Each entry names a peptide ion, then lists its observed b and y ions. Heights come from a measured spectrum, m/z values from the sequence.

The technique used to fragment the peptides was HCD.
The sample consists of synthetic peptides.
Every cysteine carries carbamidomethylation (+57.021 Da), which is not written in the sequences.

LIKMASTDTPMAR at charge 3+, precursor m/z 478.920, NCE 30
175.119 9 y1
227.175 18 b2
237.628 43 y4^2
246.156 8 y2
288.152 5 y5^2
355.270 2 b3
377.197 19 y3
430.731 3 b8^2
474.249 100 y4
481.255 2 b9^2
486.311 4 b4
557.348 5 b5
575.297 19 y5
604.792 9 y11^2
644.380 3 b6
661.334 2 y12^2
690.324 11 y6
745.428 2 b7
791.372 2 y7
860.455 9 b8
878.404 2 y8
949.441 2 y9
1080.481 3 y10

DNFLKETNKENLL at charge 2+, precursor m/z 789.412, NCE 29
230.077 97 b2
245.186 10 y2
377.146 100 b3
490.230 18 b4
544.801 8 y9^2
610.301 15 b10^2
616.366 8 y5
618.325 5 b5
667.323 33 b11^2
674.877 8 y11^2
723.865 31 b12^2
730.409 8 y6
731.899 13 y12^2
747.367 15 b6
831.457 13 y7
848.415 8 b7
960.500 21 y8
962.458 8 b8
1088.595 28 y9
1090.553 5 b9
1201.679 10 y10
1219.595 5 b10

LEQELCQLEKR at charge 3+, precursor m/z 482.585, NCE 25
175.119 3 y1
243.134 29 b2
303.214 5 y2
337.203 1 y5^2
371.193 4 b3
417.219 7 y6^2
432.257 3 y3
473.761 11 y7^2
500.235 1 b4
538.282 26 y8^2
545.341 3 y4
602.311 100 y9^2
666.832 49 y10^2
673.399 3 y5
833.430 3 y6
946.514 3 y7

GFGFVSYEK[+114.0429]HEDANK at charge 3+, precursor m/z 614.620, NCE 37
147.113 28 y1
205.097 100 b2
224.114 4 y4^2
261.156 40 y2
262.119 54 b3
332.193 21 y3
409.187 4 b4
447.220 20 y4
478.233 9 y7^2
576.262 28 y5
624.286 17 y9^2
667.802 34 y10^2
713.321 50 y6
717.336 12 y11^2
955.459 27 y7
1084.502 21 y8
1247.565 7 y9
1334.597 28 y10

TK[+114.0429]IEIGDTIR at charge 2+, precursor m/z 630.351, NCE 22
175.119 3 y1
288.203 1 y2
344.193 47 b2
389.251 7 y3
457.277 29 b3
504.278 4 y4
561.299 34 y5
579.828 12 y9^2
586.320 17 b4
674.383 20 y6
699.404 19 b5
756.425 3 b6
803.426 54 y7
871.452 6 b7
916.510 100 y8
1085.584 3 b9

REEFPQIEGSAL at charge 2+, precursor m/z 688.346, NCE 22
132.102 43 y1
203.139 48 y2
347.193 25 y4
415.194 16 b3
450.732 24 b7^2
476.235 41 y5
515.254 53 b8^2
543.764 71 b9^2
562.262 89 b4
587.280 59 b10^2
622.799 100 b11^2
787.373 59 b6
814.430 71 y8
900.457 83 b7
1029.500 76 b8
1086.521 40 b9
1173.553 39 b10
1244.591 27 b11

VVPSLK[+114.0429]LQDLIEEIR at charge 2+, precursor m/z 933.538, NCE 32
175.119 5 y1
199.144 3 b2
288.203 3 y2
417.246 4 y3
546.288 10 y4
659.372 6 y5
685.886 6 y10^2
738.451 2 b6
742.428 7 y11^2
772.456 10 y6
785.944 3 y12^2
834.470 100 y13^2
884.004 4 y14^2
887.483 13 y7
1015.542 23 y8
1128.626 33 y9
1370.764 15 y10
1483.848 2 y11
1570.880 4 y12
1667.933 9 y13

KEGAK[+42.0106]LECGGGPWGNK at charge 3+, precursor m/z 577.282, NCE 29
147.113 12 y1
258.145 2 b2
261.156 7 y2
278.658 33 b5^2
301.158 22 y5^2
315.166 2 b3
318.177 32 y3
329.669 8 y6^2
335.200 6 b6^2
358.180 1 y7^2
386.203 6 b4
386.690 2 y8^2
399.721 15 b7^2
466.706 29 y9^2
479.737 2 b8^2
504.257 11 y4
536.758 2 b10^2
556.309 68 b5
565.269 2 b11^2
601.309 23 y5
658.331 19 y6
669.393 59 b6
672.822 4 y12^2
715.352 38 y7
772.374 100 y8
798.436 49 b7
932.404 66 y9
958.466 7 b8
1015.488 2 b9
1061.447 15 y10
1129.531 9 b11
1174.531 4 y11